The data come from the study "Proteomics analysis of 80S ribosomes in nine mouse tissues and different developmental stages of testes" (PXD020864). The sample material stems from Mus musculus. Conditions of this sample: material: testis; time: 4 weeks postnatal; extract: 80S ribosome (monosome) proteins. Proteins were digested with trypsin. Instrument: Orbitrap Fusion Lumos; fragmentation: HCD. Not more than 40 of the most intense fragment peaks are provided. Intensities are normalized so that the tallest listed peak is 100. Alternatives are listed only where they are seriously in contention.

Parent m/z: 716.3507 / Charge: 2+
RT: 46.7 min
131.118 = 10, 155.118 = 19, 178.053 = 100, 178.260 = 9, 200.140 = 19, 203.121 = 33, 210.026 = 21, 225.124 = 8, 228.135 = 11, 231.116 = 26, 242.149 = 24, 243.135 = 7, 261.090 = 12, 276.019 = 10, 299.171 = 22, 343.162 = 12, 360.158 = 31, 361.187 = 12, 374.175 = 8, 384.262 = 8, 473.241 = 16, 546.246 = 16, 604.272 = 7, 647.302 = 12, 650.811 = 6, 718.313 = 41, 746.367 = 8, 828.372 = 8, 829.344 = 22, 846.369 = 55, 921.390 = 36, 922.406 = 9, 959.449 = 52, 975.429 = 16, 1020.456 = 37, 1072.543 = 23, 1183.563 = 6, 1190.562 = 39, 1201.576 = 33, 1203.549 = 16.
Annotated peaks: 846.369: y7, 959.449: y8, 718.313: y6, 203.121: a2, 1201.576: y10, 360.158: b3, 231.116: b2, 242.149: int(LQ), 1072.543: y9, 829.344: y7-NH3, 473.241: b4, 361.187: y3, 261.090: int(ME), 225.124: int(EL-H2O), 828.372: y7-H2O, 374.175: int(MEL), 604.272: y5, 243.135: int(EL), 1183.563: y10-H2O
Matches: {"VMELLQNQDEGR": 0.99}
Formula: C58H98N18O22S
Mass error: +3.1 ppm
Matched intensity: 49%
Backbone bonds with an ion: 7 of 11
Source protein: Enhancer of mRNA-decapping protein 4 (Edc4, Q3UJB9)
Position in protein: 433-444
Peptide ends: one end was not made by the enzyme